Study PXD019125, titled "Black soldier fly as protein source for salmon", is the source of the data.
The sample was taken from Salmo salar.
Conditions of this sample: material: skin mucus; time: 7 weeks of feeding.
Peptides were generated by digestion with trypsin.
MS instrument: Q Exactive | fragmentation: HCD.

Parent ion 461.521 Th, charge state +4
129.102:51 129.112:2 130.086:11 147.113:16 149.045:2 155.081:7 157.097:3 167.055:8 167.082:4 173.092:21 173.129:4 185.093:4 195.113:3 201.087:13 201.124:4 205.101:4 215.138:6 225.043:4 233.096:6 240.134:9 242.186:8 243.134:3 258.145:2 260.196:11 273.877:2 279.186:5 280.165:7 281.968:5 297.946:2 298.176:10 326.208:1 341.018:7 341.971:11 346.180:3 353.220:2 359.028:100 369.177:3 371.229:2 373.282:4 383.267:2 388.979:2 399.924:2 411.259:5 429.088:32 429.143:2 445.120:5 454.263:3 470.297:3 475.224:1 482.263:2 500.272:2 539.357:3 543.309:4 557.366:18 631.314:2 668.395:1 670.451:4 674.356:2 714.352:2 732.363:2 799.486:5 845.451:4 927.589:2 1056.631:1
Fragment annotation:
m/z 147.113: y1
m/z 260.196: y2
m/z 373.282: y3
m/z 557.366: y5
m/z 279.186: y5²⁺
m/z 670.451: y6
m/z 799.486: y7
m/z 927.589: y8
m/z 1056.631: y9
m/z 201.087: b2
m/z 543.309: b5
m/z 674.356: b6
m/z 129.102: y1-H2O
m/z 130.086: y1-NH3
m/z 242.186: y2-H2O
m/z 539.357: y5-H2O
m/z 173.092: a2
m/z 280.165: internal-LPS-H2O
m/z 298.176: internal-LPS
m/z 346.180: internal-TMI
m/z 353.220: internal-ELK-H2O
m/z 371.229: internal-ELK
m/z 411.259: internal-LPSL
m/z 475.224: internal-TMIE
m/z 500.272: internal-IEKE
Possible sequences:
1) AELKTMIEKELPSLLK - 99%
Elemental formula: C83H147N19O25S
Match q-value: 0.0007
Neutral mass: 1842.055 Da
Order not fixed by the main ion series: A1-E2, L3-T5, P12-S13